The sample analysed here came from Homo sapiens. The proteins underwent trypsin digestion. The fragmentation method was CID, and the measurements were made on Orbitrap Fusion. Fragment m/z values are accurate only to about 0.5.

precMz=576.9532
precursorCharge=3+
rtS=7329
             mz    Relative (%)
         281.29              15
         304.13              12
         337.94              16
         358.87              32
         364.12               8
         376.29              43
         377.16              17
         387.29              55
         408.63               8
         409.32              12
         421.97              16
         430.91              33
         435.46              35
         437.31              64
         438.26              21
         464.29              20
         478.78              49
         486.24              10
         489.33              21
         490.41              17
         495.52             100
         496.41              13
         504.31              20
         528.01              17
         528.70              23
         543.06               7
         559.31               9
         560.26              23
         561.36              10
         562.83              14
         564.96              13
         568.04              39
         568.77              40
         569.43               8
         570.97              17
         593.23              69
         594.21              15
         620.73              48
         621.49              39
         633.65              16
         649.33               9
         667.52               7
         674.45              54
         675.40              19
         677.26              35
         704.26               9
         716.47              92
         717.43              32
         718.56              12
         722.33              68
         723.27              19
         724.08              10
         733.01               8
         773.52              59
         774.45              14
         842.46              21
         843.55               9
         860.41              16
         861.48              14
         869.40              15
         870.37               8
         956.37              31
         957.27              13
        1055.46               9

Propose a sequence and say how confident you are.
[TMT6plex]-YAPIVSFEEC[Carbamidomethyl]ER
Match confidence: 99%

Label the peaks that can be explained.
304.13: y2+
593.23: y4+
722.33: y5+
869.40: y6+
435.46: y6++
956.37: y7+
478.78: y7++
1055.46: y8+
674.45: b4+
773.52: b5+
430.91: b6++
504.31: b7++
568.77: b8++
704.26: y5-H2O+
421.97: b6-H2O++
495.52: b7-H2O++
464.29: b2+ or y3+
633.65: b9++ or y10++
570.97: p-H2O+++
594.21: y4+ 13C
675.40: b4+ 13C
723.27: y5+ 13C
774.45: b5+ 13C
870.37: y6+ 13C
957.27: y7+ 13C

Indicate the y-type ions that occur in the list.
y2, y4, y5, y6, y7 and y8.

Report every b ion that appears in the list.
b4, b5, b6, b7 and b8.

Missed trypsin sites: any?
No site was missed.

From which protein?
Uveal autoantigen with coiled-coil domains and ankyrin repeats (UACA, Q9BZF9), residues 985 to 996.